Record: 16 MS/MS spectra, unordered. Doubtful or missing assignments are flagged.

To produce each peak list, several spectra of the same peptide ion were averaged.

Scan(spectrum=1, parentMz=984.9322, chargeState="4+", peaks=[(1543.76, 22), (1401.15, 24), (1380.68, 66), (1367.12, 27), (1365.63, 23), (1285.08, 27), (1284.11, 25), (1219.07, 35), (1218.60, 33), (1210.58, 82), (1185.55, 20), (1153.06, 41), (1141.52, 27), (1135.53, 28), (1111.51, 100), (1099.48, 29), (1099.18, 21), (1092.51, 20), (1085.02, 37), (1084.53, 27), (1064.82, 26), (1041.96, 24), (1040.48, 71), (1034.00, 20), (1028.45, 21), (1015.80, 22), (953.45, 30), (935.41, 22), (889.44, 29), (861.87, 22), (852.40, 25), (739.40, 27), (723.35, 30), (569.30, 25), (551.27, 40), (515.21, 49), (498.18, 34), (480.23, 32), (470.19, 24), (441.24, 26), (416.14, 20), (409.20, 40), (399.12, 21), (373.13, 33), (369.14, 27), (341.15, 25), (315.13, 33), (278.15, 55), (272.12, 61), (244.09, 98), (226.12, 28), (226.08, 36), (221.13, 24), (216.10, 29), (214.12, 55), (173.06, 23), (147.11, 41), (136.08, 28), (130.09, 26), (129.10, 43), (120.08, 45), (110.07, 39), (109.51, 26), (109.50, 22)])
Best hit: GDVNEETFN(+0.98)EAYMMHTTTSPHYGIVASTETAAAMMK, 85%; or GDVN(+0.98)EETFNEAYMMHTTTSPHYGIVASTETAAAMMK, 15%
Too few site-determining ions to place the modification firmly.
Formula: C167H254N42O60S4
Fragment ions for the first candidate: 110.07 Imm-H | 120.08 Imm-F | 129.10 y1-H2O | 130.09 y1-NH3 | 136.08 Imm-Y | 147.11 y1 | 173.06 b2 | 214.12 internal VN | 216.10 internal NE-CO | 226.08 internal NE-H2O | 244.09 internal NE | 272.12 b3 | 278.15 y2 | 369.14 b4-NH3 | 373.13 internal NEE | 409.20 y3 | 480.23 y4 | 498.18 b5-NH3 | 515.21 b5 | 551.27 y5 | 723.35 y7 | 852.40 y8 | 889.44 y17++ | 953.45 y9 | 1015.80 y28+++ | 1034.00 y20++ | 1040.48 y10 | 1064.82 y29+++ | 1084.53 y21++ | 1085.02 y21++ isotope | 1111.51 y11 | 1141.52 y31+++ | 1153.06 y22++ | 1210.58 y12 | 1218.60 y23++ | 1284.11 y24++ | 1365.63 y25++ | 1380.68 y14 | 1401.15 y26++ | 1543.76 y15

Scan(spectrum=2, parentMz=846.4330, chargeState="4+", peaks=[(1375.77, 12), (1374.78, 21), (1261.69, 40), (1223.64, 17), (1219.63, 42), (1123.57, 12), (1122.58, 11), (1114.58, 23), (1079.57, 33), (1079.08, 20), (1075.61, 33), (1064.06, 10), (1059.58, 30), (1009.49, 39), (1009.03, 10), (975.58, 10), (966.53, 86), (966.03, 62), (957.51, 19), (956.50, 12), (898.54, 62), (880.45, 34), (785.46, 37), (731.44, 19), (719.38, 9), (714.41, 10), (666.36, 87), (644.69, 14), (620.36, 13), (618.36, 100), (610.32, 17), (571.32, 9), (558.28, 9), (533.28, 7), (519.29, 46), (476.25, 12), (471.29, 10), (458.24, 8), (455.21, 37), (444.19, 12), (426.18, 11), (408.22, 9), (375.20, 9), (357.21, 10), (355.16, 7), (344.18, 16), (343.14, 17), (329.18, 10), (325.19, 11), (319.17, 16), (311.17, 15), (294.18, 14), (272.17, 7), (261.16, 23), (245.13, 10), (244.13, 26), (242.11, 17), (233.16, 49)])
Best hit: FLNTLYTMGPSPEPN(+0.98)MTILWSEKLPLNFK, 90%
Formula: C158H240N34O44S2
Fragment ions: 233.16 a2 | 242.11 internal GPS | 261.16 b2 | 294.18 y2 | 311.17 internal LNT-H2O | 325.19 internal PLN | 329.18 internal LNT | 375.20 b3 | 408.22 y3 | 458.24 b4-H2O | 476.25 b4 | 571.32 b5-H2O | 618.36 y5 | 644.69 y16+++ | 714.41 y6-NH3 | 731.44 y6 | 957.51 y16-H2O++ | 966.53 y16++ | 1075.61 y9 | 1079.57 y18++ | 1114.58 y19-NH3++ | 1261.69 y10 | 1374.78 y11 | 1375.77 y11 isotope

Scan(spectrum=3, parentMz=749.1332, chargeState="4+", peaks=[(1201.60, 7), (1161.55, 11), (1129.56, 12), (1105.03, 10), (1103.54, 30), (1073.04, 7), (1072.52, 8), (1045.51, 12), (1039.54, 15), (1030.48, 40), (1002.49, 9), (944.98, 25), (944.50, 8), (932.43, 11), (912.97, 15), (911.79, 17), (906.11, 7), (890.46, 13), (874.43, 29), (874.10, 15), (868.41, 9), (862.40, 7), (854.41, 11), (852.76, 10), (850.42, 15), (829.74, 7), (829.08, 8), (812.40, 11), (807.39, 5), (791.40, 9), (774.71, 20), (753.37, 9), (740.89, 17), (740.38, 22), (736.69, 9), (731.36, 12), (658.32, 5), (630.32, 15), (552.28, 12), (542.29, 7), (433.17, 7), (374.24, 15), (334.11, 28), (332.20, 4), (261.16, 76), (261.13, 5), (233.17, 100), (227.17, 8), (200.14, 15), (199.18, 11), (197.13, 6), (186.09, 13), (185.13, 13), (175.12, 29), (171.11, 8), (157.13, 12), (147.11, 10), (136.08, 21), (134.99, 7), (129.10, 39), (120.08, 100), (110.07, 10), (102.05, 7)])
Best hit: FLLANLNGFDPAKDM(+15.99)VKPEEM(+15.99)VVLDR, 90%
Formula: C133H213N33O41S2
Fragment ions: 102.05 Imm-E | 120.08 Imm-F | 157.13 internal LA-CO | 175.12 y1 | 185.13 internal LA | 186.09 internal AN | 199.18 internal LL-CO | 200.14 internal AK | 227.17 internal LL | 233.17 a2 | 261.16 b2 | 374.24 b3 | 542.29 b5-NH3 | 552.28 y9++ | 630.32 y16+++ | 658.32 internal PAKDM(+15.99)V | 731.36 y6-NH3 | 736.69 y19+++ | 774.71 y20+++ | 812.40 y21+++ | 850.42 y22+++ | 874.10 y23+++ | 874.43 y23+++ isotope | 911.79 y24+++ | 912.97 y16-CH4SO++ | 944.98 y16++ | 1002.49 y17++ | 1039.54 y9-CH4SO | 1103.54 y9 | 1129.56 y20-CH4SO++ | 1161.55 y20++

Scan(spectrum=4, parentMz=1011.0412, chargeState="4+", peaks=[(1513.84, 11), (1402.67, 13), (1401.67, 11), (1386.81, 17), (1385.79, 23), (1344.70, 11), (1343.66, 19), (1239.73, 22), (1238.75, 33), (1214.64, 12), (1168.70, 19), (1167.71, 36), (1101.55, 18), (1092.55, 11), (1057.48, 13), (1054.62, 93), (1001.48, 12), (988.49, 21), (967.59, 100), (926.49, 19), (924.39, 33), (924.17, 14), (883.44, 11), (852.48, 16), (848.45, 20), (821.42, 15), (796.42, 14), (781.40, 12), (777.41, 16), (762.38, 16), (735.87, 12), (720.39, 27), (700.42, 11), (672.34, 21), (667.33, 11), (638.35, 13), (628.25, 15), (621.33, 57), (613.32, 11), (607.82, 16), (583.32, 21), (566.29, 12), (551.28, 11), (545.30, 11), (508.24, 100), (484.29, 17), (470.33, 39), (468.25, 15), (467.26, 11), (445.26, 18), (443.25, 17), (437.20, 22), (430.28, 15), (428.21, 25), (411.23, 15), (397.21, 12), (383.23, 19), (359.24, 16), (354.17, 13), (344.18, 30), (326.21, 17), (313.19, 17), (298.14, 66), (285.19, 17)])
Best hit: E(-18.01)VPEAIVGAGTVLN(+0.98)PQQLAEVTEAGAQFAISPGLTEPLLK, 90%
Formula: C182H294N44O59
Fragment ions: 298.14 internal PEA | 313.19 internal QLA | 344.18 internal LTE | 354.17 internal PQQ | 397.21 internal VPEA | 411.23 internal PEAI | 437.20 b4 | 467.26 internal PQQL | 470.33 y4 | 484.29 y9++ | 508.24 b5 | 621.33 b6 | 667.33 internal PQQLAE | 700.42 y6 | 720.39 b7 | 777.41 b8 | 848.45 b9 | 967.59 y9 | 988.49 b11-H2O | 1054.62 y10 | 1167.71 y11 | 1168.70 y11 isotope | 1238.75 y12 | 1239.73 y12 isotope | 1385.79 y13 | 1513.84 y14

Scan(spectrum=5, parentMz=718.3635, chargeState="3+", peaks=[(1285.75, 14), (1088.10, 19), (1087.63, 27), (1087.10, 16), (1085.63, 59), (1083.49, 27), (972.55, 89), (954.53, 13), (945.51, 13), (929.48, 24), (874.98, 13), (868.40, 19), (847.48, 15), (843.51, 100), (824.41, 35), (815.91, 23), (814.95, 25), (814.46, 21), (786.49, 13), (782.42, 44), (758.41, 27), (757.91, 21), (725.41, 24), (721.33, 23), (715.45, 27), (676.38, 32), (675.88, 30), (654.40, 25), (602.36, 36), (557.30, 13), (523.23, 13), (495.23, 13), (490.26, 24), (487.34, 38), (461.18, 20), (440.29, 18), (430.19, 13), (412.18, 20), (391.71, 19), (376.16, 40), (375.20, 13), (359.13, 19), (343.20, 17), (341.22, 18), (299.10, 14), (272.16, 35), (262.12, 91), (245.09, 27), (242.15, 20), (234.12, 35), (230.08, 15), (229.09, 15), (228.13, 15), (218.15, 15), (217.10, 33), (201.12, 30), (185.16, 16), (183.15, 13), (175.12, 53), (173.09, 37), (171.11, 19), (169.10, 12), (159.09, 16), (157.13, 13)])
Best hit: FN(+0.98)N(+0.98)FIN(+0.98)DSLLEGAIDALKR, 99%
Formula: C96H149N23O33
Fragment ions: 175.12 y1 | 242.15 internal GAI | 245.09 b2-H2O | 487.34 y4 | 602.36 y5 | 715.45 y6 | 758.41 y14++ | 786.49 y7 | 814.95 y15++ | 843.51 y8 | 972.55 y9 | 1085.63 y10 | 1285.75 y12

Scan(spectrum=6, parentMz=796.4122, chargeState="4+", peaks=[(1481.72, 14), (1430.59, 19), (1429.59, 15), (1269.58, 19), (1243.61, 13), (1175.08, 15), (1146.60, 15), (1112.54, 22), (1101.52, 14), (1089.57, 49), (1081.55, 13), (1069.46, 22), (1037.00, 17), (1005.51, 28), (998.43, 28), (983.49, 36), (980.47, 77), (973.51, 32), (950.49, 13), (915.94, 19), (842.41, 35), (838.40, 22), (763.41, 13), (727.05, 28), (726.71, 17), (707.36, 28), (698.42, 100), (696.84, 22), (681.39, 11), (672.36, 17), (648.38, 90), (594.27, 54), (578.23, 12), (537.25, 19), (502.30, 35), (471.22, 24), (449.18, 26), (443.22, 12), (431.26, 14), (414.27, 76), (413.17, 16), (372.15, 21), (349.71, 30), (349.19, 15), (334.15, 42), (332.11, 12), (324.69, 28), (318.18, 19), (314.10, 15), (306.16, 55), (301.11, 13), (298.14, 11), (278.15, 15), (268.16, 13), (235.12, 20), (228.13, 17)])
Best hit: FWDESVKIPAEEVTVRFEQGHPVALNGK, 90%
Formula: C145H220N38O43
Fragment ions: 268.16 internal PVA | 298.14 internal PAE | 306.16 a2 | 314.10 internal DES-H2O | 318.18 y3 | 332.11 internal DES | 334.15 b2 | 349.71 y7++ | 431.26 y4 | 449.18 b3 | 502.30 y5 | 578.23 b4 | 681.39 y7-NH3 | 698.42 y7 | 726.71 y20+++ | 727.05 y20+++ isotope | 950.49 y26+++ | 1005.51 b8 | 1089.57 y20++

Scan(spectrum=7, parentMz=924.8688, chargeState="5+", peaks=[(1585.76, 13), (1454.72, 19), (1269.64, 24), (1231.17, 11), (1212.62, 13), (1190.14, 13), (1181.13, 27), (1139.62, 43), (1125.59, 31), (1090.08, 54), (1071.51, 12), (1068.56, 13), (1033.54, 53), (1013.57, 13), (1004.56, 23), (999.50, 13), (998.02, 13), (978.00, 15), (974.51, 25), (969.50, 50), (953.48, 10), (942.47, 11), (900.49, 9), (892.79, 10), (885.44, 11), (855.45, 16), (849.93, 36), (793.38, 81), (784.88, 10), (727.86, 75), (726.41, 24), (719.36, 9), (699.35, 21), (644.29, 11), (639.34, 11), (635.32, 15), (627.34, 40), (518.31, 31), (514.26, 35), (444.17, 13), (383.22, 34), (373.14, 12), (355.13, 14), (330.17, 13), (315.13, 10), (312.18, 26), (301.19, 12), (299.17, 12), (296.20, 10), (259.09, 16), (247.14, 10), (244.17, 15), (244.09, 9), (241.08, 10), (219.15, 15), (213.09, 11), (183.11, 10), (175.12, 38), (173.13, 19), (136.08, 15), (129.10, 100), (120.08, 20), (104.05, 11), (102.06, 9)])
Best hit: FVKPLDEALILEMAASHEALVTVEEN(+0.98)AIMGGAGSGVNEVLMAHR, 99%
Formula: C201H327N53O65S3
Fragment ions: 102.06 Imm-E | 104.05 Imm-M | 120.08 Imm-F | 175.12 y1 | 219.15 a2 | 241.08 internal EE-H2O | 244.09 internal NE | 247.14 b2 | 259.09 internal EE | 312.18 y2 | 330.17 internal TVE | 383.22 y3 | 514.26 y4 | 627.34 y5 | 635.32 y12++ | 639.34 internal PLDEAL | 699.35 y14++ | 719.36 y15-NH3++ | 726.41 y6 | 727.86 y15++ | 784.88 y16-NH3++ | 793.38 y16++ | 849.93 y17++ | 855.45 y7 | 885.44 y18++ | 900.49 b8 | 969.50 y8 | 998.02 b18++ | 1013.57 b9 | 1033.54 b19++ | 1068.56 y9 | 1090.08 b20++ | 1125.59 y10 | 1139.62 b21++ | 1181.13 b22-H2O++ | 1190.14 b22++ | 1212.62 y11 | 1231.17 b23-NH3++ | 1269.64 y12 | 1454.72 y15 | 1585.76 y16

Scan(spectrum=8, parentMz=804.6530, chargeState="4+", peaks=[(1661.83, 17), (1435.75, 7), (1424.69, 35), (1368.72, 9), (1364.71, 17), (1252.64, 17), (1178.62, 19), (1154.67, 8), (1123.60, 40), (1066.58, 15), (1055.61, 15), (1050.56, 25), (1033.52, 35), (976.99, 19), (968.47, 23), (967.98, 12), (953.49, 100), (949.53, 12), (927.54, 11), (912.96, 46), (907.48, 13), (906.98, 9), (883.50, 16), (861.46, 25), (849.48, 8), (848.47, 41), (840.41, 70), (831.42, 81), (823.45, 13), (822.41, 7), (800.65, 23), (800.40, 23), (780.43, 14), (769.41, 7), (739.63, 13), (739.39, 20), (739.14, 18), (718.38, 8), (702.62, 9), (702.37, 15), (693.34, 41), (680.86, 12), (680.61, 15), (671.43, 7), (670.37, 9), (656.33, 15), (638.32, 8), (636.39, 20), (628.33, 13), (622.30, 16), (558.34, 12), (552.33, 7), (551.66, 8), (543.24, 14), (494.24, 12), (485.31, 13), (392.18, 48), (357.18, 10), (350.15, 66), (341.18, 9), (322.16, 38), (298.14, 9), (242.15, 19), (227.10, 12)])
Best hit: FDFSHN(+0.98)EAMKPEEIRAVEDLVNAQIRR, 55%; or FDFSHNEAMKPEEIRAVEDLVN(+0.98)AQIRR, 5%
Too few site-determining ions to place the modification firmly.
Fragment ions for the first candidate: 485.31 y8++ | 551.66 y14+++ | 702.37 y24++++ | 702.62 y24++++ isotope | 800.40 p-NH3++++ | 800.65 p-NH3++++ isotope | 861.46 y22+++ | 1066.58 y9-H2O

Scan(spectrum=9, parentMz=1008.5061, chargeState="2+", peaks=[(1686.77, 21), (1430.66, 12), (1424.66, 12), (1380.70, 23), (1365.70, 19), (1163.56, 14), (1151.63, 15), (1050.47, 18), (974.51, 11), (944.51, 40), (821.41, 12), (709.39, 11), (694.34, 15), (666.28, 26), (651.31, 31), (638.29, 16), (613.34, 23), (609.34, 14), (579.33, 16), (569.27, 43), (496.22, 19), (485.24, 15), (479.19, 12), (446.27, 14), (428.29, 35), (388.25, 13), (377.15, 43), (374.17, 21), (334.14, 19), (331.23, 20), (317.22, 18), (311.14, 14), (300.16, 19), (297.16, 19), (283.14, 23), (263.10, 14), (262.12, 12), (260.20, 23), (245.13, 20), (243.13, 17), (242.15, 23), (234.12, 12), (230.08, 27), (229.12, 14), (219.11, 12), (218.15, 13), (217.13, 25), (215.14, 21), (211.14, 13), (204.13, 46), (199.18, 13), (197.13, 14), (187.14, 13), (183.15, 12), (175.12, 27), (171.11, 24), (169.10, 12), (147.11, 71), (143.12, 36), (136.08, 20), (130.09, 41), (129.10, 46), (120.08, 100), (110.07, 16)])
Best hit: FNNFINDSLLEGAIDALK + a sodium ion in place of a proton (+21.982 Da) (site open), 90%
Fragment ions: 120.08 Imm-F | 129.10 y1-H2O | 130.09 y1-NH3 | 147.11 y1 | 234.12 a2 | 242.15 internal GAI | 260.20 y2 | 262.12 b2 | 300.16 internal LEG | 331.23 y3 | 709.39 y7 | 821.41 y8-NH3 | 1151.63 y11 | 1380.70 y13

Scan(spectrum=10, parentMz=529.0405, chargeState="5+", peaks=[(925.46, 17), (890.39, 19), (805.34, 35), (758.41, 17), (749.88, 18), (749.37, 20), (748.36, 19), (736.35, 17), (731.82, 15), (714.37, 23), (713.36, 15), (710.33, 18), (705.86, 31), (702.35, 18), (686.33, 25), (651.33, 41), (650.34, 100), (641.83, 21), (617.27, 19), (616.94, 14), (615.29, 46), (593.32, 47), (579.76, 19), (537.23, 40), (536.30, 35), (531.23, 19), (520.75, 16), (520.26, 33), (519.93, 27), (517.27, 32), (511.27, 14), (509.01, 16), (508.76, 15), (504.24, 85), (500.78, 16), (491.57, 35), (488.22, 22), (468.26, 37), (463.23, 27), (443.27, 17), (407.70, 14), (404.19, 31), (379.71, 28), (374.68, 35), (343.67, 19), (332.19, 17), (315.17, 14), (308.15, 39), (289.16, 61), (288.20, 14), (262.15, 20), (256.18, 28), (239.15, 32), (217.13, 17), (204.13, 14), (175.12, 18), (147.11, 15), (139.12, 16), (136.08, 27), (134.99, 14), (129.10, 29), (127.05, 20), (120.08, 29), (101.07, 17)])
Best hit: FSHDKSSTQYHGSM(+15.99)LGNPFGDQGK, 90%
Formula: C113H165N33O39S
Fragment ions: 101.07 Imm-Q | 120.08 Imm-F | 129.10 y1-H2O | 136.08 Imm-Y | 147.11 y1 | 204.13 y2 | 308.15 b5++ | 315.17 y3-NH3 | 332.19 y3 | 374.68 y7++ | 488.22 b13+++ | 504.24 y5 | 537.23 b14+++ | 615.29 b5 | 731.82 b13++ | 748.36 y7 | 805.34 b14++ | 890.39 b8

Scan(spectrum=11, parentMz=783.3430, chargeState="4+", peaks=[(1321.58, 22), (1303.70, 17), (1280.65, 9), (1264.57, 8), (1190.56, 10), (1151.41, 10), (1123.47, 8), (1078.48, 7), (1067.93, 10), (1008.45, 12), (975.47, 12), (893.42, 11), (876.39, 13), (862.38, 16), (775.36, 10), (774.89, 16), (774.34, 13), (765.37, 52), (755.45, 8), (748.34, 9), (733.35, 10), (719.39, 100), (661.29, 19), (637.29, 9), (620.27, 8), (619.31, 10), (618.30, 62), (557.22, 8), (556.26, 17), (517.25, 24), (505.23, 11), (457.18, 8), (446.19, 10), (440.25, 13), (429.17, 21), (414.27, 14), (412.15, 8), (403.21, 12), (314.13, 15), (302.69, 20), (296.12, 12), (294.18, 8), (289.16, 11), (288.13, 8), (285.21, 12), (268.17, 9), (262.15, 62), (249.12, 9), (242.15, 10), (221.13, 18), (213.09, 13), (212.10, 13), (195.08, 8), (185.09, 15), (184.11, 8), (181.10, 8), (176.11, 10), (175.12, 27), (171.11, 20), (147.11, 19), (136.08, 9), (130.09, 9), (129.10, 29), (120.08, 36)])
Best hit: ETTDSGM(+15.99)TTNNPTLQTTPTDDQFTNNGGR, 90%
Formula: C124H196N38O55S
Fragment ions: 120.08 Imm-F | 175.12 y1 | 213.09 b2-H2O | 289.16 y3 | 314.13 b3-H2O | 403.21 y4 | 429.17 b4-H2O | 440.25 internal PTLQ | 517.25 y5 | 557.22 internal PTDDQ | 618.30 y6 | 619.31 y6 isotope | 661.29 y12++ | 748.34 y7-NH3 | 765.37 y7 | 876.39 y8-NH3 | 893.42 y8 | 1008.45 y9 | 1123.47 y10 | 1151.41 b11-NH3 | 1321.58 y12

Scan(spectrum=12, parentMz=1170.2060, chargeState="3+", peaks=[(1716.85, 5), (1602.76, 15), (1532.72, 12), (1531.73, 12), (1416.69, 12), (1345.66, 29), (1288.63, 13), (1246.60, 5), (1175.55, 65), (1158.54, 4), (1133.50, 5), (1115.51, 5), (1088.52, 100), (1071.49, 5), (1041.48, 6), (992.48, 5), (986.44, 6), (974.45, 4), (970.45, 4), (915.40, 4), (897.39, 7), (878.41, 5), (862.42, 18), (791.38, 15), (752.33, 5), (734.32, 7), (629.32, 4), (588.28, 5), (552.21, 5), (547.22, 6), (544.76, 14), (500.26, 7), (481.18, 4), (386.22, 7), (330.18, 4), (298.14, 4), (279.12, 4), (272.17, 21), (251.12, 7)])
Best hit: FMSDASIYAFLSMEQ(+0.98)AIADAGLSPEAYQNNPR, 99%
Formula: C154H230N38O52S2
Fragment ions: 251.12 a2 | 272.17 y2 | 279.12 b2 | 298.14 internal PEA | 386.22 y3 | 481.18 b4 | 500.26 y4 | 544.76 y9++ | 552.21 b5 | 588.28 y10++ | 734.32 b7-H2O | 752.33 b7 | 791.38 y6 | 862.42 y7 | 897.39 b8-H2O | 915.40 b8 | 974.45 y8-NH3 | 986.44 b9 | 1071.49 y9-NH3 | 1088.52 y9 | 1133.50 b10 | 1175.55 y10 | 1246.60 b11 | 1288.63 y11 | 1345.66 y12 | 1416.69 y13 | 1531.73 y14 | 1532.72 y14 isotope | 1602.76 y15

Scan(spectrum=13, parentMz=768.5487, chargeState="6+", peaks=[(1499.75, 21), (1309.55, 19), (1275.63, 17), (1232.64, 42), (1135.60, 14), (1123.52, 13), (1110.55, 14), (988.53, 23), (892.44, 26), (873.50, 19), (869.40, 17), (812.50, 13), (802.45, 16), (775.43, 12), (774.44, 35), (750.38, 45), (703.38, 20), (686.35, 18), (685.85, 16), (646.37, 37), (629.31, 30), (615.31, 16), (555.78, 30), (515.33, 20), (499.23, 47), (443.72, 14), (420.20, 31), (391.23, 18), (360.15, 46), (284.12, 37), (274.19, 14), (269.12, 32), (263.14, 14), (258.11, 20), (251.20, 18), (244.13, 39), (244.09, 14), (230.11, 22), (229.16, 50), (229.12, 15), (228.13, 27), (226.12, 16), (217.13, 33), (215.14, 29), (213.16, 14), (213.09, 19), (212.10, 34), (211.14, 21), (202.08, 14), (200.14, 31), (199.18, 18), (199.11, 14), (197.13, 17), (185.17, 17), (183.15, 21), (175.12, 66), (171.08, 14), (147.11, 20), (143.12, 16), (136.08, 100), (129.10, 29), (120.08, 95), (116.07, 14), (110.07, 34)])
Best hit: FADRNQHQIFLEPEGLTSN(+0.98)EIYPN(+0.98)GISTSLPFDVQMQIVR, 90%
Formula: C205H313N53O66S
Fragment ions: 110.07 Imm-H | 120.08 Imm-F | 136.08 Imm-Y | 175.12 y1 | 183.15 internal LP-CO | 185.17 internal IV-CO | 197.13 internal LT-H2O | 200.14 internal VQ-CO | 211.14 internal LP | 213.09 internal PN(+0.98) | 213.16 internal IV | 215.14 internal LT | 228.13 internal VQ | 274.19 y2 | 284.12 internal PEG | 360.15 internal PFD | 499.23 b8++ | 515.33 y4 | 555.78 b9++ | 629.31 b10++ | 646.37 y5 | 685.85 b11++ | 686.35 b11++ isotope | 750.38 b12++ | 774.44 y6 | 775.43 y6 isotope | 869.40 b7 | 873.50 y7 | 988.53 y8 | 1110.55 b9 | 1135.60 y9 | 1232.64 y10 | 1499.75 b12

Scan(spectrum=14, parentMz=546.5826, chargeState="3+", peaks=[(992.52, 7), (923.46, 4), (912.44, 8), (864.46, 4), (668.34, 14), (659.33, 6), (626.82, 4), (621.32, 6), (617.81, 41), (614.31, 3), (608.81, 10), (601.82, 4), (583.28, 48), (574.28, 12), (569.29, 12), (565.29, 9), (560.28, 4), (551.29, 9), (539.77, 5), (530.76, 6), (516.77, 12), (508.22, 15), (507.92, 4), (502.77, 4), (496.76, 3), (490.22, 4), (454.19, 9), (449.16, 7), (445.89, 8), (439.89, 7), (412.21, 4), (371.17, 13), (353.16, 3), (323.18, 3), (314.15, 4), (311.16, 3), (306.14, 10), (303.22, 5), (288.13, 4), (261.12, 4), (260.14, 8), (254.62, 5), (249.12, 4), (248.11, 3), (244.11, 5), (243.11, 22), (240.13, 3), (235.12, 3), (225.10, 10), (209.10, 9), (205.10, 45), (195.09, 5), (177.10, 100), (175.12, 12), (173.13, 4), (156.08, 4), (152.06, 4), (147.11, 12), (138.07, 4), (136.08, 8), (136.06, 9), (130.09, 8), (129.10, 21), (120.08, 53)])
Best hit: GFTPSRPGH(+79.97)LHGAHS, 99%
Formula: C68H101N24O22P
Fragment ions: 120.08 Imm-F | 177.10 a2 | 195.09 internal HG | 205.10 b2 | 209.10 internal AH | 225.10 y2-H2O | 243.11 y2 | 244.11 y2 isotope | 249.12 internal FT | 254.62 y5++ | 288.13 b3-H2O | 306.14 b3 | 311.16 y6++ | 314.15 y3 | 353.16 y4-H2O | 371.17 y4 | 508.22 y5

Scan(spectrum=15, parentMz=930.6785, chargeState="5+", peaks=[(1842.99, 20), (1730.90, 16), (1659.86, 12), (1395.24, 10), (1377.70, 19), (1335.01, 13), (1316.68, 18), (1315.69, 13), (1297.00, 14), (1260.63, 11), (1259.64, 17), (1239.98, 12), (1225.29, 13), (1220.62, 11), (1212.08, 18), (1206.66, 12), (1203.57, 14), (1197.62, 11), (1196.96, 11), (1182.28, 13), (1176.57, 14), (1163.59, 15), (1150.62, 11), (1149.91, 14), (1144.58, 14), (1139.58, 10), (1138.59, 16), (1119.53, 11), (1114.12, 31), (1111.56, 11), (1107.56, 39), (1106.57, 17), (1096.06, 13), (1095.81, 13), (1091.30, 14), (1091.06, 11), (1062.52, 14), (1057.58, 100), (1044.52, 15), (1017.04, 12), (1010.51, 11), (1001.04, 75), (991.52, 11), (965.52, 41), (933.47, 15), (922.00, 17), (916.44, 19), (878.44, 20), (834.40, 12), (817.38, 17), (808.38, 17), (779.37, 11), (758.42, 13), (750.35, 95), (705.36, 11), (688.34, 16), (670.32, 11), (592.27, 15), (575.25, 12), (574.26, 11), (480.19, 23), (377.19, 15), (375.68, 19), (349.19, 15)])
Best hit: FTGANTLEVEGEN(+0.98)GKTVINFDNAIIAAGSRPIQLPFIPHEDPR, 50%; or FTGANTLEVEGENGKTVIN(+0.98)FDNAIIAAGSRPIQLPFIPHEDPR, 40%
Too few site-determining ions to place the modification firmly.
Fragment ions for the first candidate: 349.19 a4 | 375.68 y6++ | 377.19 b4 | 574.26 b6-H2O | 575.25 b6-NH3 | 592.27 b6 | 688.34 b7-NH3 | 705.36 b7 | 750.35 y6 | 817.38 b8-NH3 | 834.40 b8 | 916.44 b9-NH3 | 933.47 b9 | 965.52 y17++ | 1001.04 y18++ | 1010.51 y8 | 1057.58 y19++ | 1062.52 b10 | 1107.56 y9 | 1114.12 y20++ | 1119.53 b11 | 1206.66 y22++ | 1212.08 b23++ | 1315.69 y36+++

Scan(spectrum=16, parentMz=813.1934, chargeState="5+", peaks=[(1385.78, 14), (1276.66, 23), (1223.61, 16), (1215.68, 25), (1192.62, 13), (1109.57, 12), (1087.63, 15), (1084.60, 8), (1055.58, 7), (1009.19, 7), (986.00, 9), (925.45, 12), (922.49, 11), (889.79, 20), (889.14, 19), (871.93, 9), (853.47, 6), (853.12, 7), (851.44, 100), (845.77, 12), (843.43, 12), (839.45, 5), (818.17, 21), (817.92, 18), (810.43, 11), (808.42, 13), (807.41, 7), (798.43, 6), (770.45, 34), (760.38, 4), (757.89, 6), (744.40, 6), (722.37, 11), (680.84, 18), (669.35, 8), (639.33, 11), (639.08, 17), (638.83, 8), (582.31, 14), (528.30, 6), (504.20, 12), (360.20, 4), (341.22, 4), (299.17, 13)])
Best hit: GFMEVETPM(+15.99)MQVIPGGASARPFITHHN(+0.98)ALDLDMYLR, 20%; or GFMEVETPMM(+15.99)QVIPGGASARPFITHHN(+0.98)ALDLDMYLR, 20%; or GFM(+15.99)EVETPMMQVIPGGASARPFITHHN(+0.98)ALDLDMYLR, 10%; or GFMEVETPM(+15.99)MQ(+0.98)VIPGGASARPFITHHNALDLDMYLR, 10%
Too few site-determining ions to place the modification firmly.
Fragment ions for the first candidate: 582.31 y4 | 810.43 y6 | 922.49 y25+++ | 925.45 y7 | 1109.57 y9

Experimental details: The biological material was derived from Escherichia coli. The technique used to fragment the peptides was HCD.